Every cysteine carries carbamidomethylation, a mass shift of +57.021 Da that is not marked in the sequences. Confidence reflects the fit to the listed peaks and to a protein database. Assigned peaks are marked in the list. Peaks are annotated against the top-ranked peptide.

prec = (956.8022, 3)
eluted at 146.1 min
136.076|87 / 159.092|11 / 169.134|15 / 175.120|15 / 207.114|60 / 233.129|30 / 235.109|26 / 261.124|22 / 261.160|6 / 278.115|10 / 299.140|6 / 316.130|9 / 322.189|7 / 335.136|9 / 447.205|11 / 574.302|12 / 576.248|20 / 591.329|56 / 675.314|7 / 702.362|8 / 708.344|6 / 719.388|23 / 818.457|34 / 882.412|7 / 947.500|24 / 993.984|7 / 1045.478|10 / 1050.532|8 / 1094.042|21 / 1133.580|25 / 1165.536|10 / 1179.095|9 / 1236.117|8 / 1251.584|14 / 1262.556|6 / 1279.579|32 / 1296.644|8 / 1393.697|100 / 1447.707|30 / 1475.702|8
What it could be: unidentified

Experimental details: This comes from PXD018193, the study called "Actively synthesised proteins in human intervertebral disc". Taxon: Homo sapiens. Sample details: material: annulus fibrosus; clinical group: adolescent idiopathic scoliosis (young, non-degenerated); treatment: ex vivo explant culture with heavy arginine and lysine in hypoxia (1% oxygen); time: 7 days; medium: arginine- and lysine-free alpha-MEM with 10% dialysed FBS, Arg6 and Lys4. The sample was digested using trypsin. Instrument = Orbitrap Fusion Lumos; fragmentation = HCD.